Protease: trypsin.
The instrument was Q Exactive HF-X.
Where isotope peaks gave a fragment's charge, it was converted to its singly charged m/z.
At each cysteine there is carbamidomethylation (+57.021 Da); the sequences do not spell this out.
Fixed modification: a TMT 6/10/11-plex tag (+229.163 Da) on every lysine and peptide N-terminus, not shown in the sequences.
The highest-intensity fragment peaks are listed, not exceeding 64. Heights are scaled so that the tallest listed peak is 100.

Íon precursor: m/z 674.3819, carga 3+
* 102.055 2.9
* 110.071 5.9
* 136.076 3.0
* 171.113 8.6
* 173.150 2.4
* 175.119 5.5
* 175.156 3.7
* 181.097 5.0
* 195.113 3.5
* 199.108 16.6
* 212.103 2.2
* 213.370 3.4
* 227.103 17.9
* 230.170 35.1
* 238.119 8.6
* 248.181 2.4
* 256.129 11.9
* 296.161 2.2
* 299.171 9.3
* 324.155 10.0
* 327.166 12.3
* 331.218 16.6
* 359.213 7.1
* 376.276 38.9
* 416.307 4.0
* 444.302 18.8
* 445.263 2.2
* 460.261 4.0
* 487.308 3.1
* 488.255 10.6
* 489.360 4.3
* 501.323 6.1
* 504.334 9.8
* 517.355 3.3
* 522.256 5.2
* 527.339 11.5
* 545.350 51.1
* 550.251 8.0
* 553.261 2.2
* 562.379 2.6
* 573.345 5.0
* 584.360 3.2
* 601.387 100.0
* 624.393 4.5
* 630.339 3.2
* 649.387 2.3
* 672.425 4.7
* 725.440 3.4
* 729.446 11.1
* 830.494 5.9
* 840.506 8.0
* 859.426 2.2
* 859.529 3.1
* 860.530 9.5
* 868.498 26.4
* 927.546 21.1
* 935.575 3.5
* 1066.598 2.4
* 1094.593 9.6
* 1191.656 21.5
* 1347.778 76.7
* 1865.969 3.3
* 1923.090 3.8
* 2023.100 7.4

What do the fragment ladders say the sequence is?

The neutral mass of the precursor (m/z 674.3819, 3+) is 2020.124 Da.

y series, reading in from the C-terminus, initial value water plus a proton (19.018):
y1 376.276: +357.258 = K(+229.16)
y2 504.334: +128.058 = Q
y3 601.387: +97.053 = P
y4 672.425: +71.038 = A
y5 729.446: +57.021 = G
y6 830.494: +101.048 = T
y7 927.546: +97.052 = P
Delta mass, final y ion to intact peptide (MH+): 1093.59 = an open gap

We read the b series from the N-terminus, starting from a proton (1.007):
b1 331.218: +330.211 = T with the terminal +229.16
b2 444.302: +113.084 = L/I
b3 545.350: +101.048 = T
b 868.498: +323.148 = a mass that would fit H + W
b 1094.593: +226.095 = a mass that would fit E + P
b 1191.656: +97.063 = P

Putting the steps together: TLT<gap 323.148><gap 226.095>PTGAPQK. This is not a full sequence. Leu and Ile weigh the same, so both are written L.

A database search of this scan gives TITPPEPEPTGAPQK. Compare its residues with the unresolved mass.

323.148 Da is PPE, whose residues add up to 323.148.
226.095 Da is PE, whose residues add up to 226.095.
Calculated mass 2020.125 Da; observed 2020.124 Da.

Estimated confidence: 0.99
Peak assignments:
376.276,y1
504.334,y2
601.387,y3
672.425,y4
729.446,y5
830.494,y6
927.546,y7
331.218,b1
444.302,b2
545.350,b3
868.498,b6
1094.593,b8
1191.656,b9
487.308,y2-NH3
584.360,y3-NH3
527.339,b3-H2O
624.393,b4-H2O
416.307,a2
517.355,a3
840.506,a6
1066.598,a8
171.113,internal-TP-CO
181.097,internal-TP-H2O
195.113,internal-PP
199.108,internal-TP
227.103,internal-PE
238.119,internal-PTG-H2O
256.129,internal-PTG
296.161,internal-TPP
324.155,internal-PPE
327.166,internal-PTGA
550.251,internal-PPEPE
553.261,internal-PEPTGA
102.055,Imm-E
230.170,cleaved tag